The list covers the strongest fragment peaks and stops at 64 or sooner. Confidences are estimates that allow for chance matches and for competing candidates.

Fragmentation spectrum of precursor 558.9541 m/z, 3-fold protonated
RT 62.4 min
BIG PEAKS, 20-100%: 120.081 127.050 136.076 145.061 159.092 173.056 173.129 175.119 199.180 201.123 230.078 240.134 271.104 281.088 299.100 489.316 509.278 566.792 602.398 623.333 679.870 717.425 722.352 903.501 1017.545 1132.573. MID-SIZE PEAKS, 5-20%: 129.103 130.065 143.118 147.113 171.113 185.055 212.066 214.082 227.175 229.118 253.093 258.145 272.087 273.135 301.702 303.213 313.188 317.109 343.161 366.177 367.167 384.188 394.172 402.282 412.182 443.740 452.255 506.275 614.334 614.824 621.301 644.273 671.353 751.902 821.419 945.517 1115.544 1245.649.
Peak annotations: [(175.119, "y1+ +R"), (303.213, "y2+ +K"), (402.282, "y3+ +V"), (489.316, "y4+ +S"), (602.398, "y5+ +L"), (301.702, "y5++"), (717.425, "y6+ +D"), (903.501, "y7+ +W"), (452.255, "y7++"), (1017.545, "y8+ +N"), (509.278, "y8++"), (1132.573, "y9+ +D"), (566.792, "y9++"), (1245.649, "y10+ +L"), (623.333, "y10++"), (679.870, "y11++ +L"), (751.902, "y13++ +GS"), (173.056, "b2+ +GN[Deamidated]"), (230.078, "b3+ +G"), (317.109, "b4+ +S"), (443.740, "y7-NH3++"), (1115.544, "y9-NH3+"), (614.334, "y10-H2O++"), (614.824, "y10-NH3++"), (212.066, "b3-H2O+"), (299.100, "b4-H2O+"), (412.182, "b5-H2O+"), (145.061, "a2+"), (173.129, "internal SL-CO"), (199.180, "internal LL-CO"), (201.123, "internal SL"), (227.175, "internal LL"), (229.118, "internal LD"), (240.134, "internal GSL-H2O"), (258.145, "internal GSL"), (343.161, "internal LDN"), (159.092, "W immonium")]
Peptide: GN[Deamidated]GSLLDNWDLSVKR
How sure: probable, 95%
Could also be: none close
Modifications: deamidation on N2 | Molecular formula: C72H115N21O25 | Mass error: +1.9 ppm | Backbone bonds with an ion: 13 of 14 | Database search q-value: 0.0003 | Source protein: Chemotaxis protein MotB (SAMN05192540_2766, A0A1H4R5U2) | Location: 203-217 | Observed mass: 1673.840 Da | Stretches of unproven order: G1-N2

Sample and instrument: The sample comes from Maribacter sp. MAR_2009_72. Experimental condition: strain: MAR_2009_72 (DSM 29384); material: cells; medium: HaHa_100V with 0.3 g/L casamino acids; treatment: galactose; dose: 2 g/L; time: harvest at OD600 0.25. Cleavage enzyme: trypsin. Note that the data were acquired on Q Exactive HF with HCD fragmentation.